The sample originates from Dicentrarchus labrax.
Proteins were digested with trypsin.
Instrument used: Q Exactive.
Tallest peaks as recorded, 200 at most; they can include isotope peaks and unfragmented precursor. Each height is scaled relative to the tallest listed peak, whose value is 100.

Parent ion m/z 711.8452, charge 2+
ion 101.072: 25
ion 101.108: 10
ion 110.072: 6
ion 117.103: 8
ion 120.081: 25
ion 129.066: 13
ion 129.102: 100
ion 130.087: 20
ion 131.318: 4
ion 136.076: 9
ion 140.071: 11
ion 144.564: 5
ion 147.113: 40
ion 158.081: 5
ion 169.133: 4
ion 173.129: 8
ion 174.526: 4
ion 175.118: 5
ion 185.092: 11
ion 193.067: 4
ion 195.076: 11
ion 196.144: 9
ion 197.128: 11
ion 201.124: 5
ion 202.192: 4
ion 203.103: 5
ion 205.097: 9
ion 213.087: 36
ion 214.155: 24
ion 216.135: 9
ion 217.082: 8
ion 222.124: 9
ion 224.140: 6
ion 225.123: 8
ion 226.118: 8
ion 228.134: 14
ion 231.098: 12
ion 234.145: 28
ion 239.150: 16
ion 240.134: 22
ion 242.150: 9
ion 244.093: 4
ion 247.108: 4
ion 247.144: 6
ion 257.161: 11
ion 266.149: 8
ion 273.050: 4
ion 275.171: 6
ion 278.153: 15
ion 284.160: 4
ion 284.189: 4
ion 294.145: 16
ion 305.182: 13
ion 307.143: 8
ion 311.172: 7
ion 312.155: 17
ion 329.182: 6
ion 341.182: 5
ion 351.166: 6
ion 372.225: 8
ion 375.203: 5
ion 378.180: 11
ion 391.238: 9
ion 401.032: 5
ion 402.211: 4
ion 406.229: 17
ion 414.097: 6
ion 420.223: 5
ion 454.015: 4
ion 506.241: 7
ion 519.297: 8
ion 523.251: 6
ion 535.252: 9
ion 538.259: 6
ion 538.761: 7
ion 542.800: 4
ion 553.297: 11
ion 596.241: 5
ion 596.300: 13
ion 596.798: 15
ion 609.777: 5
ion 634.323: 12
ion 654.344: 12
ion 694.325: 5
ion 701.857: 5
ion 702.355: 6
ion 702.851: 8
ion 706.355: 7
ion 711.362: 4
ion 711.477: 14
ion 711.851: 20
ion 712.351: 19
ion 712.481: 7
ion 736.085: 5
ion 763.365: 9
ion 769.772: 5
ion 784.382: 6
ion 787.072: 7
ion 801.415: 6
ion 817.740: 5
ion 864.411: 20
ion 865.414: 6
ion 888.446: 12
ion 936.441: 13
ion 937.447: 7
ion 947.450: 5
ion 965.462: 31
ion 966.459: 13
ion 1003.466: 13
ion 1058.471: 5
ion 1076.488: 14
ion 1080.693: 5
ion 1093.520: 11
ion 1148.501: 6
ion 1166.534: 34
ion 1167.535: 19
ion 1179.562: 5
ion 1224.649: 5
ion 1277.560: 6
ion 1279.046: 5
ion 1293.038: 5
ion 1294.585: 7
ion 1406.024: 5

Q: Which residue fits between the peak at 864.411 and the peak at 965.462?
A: The distance between the peaks is 101.051, which fits the residue mass of threonine (T), 101.048.

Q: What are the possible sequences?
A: ETVQTTEDQIMK
Posterior probability: 0.99

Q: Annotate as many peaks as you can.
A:
| m/z | ion |
|---|---|
| 101.072 | imm(Q) |
| 101.108 | imm(K) |
| 129.102 | y1-18 |
| 130.087 | y1-17 |
| 147.113 | y1 |
| 203.103 | a2 |
| 213.087 | b2-18 |
| 231.098 | b2 |
| 278.153 | y2 |
| 311.172 | int. TVQ-18 |
| 312.155 | b3-18 |
| 329.182 | int. TVQ |
| 391.238 | y3 |
| 519.297 | y4 |
| 538.259 | y9-18^2+ |
| 538.761 | y9-18^2+ iso1 |
| 596.798 | y10^2+ |
| 634.323 | y5 |
| 763.365 | y6 |
| 864.411 | y7 |
| 865.414 | y7 iso1 |
| 947.450 | y8-18 |
| 965.462 | y8 |
| 966.459 | y8 iso1 |
| 1076.488 | y9-17 |
| 1093.520 | y9 |

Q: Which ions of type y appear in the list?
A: y1, y2, y3, y4, y5, y6, y7, y8, y9 and y10.

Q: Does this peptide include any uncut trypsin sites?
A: No.